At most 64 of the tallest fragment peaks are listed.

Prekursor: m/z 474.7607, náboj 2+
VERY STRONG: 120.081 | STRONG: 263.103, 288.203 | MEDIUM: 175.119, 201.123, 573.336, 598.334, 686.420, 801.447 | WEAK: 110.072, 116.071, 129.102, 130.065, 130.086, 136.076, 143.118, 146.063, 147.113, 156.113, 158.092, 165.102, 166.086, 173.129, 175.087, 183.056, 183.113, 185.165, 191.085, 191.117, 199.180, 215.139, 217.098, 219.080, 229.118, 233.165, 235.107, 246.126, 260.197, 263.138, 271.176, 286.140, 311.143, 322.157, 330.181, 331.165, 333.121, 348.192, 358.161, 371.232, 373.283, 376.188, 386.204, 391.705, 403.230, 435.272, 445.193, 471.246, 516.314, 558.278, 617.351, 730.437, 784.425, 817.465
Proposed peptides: {"FN[Deamidated]LGLDLR": 0.99}
PTMs: deamidation on N2
Chemical formula: C43H69N11O13
Calculated mass: 947.5076 Da
Error: -0.8 ppm
Explained intensity: 72%
Bond coverage: 7 of 7
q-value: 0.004
Measured neutral mass: 947.507 Da
Annotation:
- 120.08: Imm-F
- 158.09: y(1)-NH3
- 175.12: y(1)
- 201.12: internal N[Deamidated]L-CO
- 229.12: internal N[Deamidated]L
- 235.11: a(2)
- 263.10: b(2)
- 271.18: y(2)-NH3
- 286.14: internal N[Deamidated]LG
- 288.20: y(2)
- 348.19: a(3)
- 376.19: b(3)
- 386.20: y(3)-NH3
- 403.23: y(3)
- 516.31: y(4)
- 573.34: y(5)
- 686.42: y(6)
- 784.43: y(7)-NH3
- 801.45: y(7)

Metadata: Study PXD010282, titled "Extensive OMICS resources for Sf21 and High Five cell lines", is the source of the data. Species listed for the study: Spodoptera frugiperda and Trichoplusia ni. The digest was prepared with trypsin. These are deconvoluted peaks, so an ion of higher charge, the precursor included, can appear at its 1+ m/z.